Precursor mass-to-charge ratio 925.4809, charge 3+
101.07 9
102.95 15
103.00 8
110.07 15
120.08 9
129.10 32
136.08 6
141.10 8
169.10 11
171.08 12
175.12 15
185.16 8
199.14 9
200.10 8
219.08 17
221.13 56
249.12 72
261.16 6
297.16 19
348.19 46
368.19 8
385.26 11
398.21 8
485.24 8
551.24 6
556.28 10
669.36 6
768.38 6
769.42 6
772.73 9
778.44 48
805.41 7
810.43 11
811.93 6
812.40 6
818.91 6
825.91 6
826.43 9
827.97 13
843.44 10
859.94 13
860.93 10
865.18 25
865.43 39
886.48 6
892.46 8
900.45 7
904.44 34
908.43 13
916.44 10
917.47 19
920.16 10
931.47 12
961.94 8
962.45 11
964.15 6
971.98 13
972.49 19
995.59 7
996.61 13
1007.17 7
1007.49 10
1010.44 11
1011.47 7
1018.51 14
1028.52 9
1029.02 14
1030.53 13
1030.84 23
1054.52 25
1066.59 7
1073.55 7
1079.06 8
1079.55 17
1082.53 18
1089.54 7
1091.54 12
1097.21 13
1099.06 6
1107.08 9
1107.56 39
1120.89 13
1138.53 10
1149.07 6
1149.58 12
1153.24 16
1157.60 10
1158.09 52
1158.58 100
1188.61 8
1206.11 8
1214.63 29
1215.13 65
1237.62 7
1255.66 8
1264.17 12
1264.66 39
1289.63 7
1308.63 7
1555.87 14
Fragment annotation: imm(Q) 101.07, imm(H) 110.07, imm(F) 120.08, y1-H2O 129.10, imm(Y) 136.08, a2 221.13, b2 249.12, y3 261.16, b3 348.19, y4 398.21, y5 485.24, y6 556.28, y7 669.36, b15-NH3++ 859.94, y20++ 1107.08, y21-NH3++ 1149.07, y21-NH3++ isotope 1149.58, y21++ 1157.60
Possible identities:
1. TFVITGTLSHPRDYFEQLIASHGGK: 0.90
Modified residues: none
Formula: C126H192N34O37
Share of listed intensity explained: 21%
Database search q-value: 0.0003
From protein: DNA ligase (ligA, B2UL69)
Taxon: Akkermansia muciniphila
Precursor neutral mass: 2773.421 Da
Order not fixed by the main ion series: T1-F2, G6-L18, G23-K25

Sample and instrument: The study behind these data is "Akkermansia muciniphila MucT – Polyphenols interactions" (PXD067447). The sample material stems from Akkermansia muciniphila ATCC BAA-835. Experimental condition: strain: MucT (ATCC BAA-835); material: cells; medium: basal medium; treatment: vehicle control; time: 21 h. Protease for the digest: trypsin. Note that the data were acquired on Orbitrap Exploris 480 with HCD fragmentation.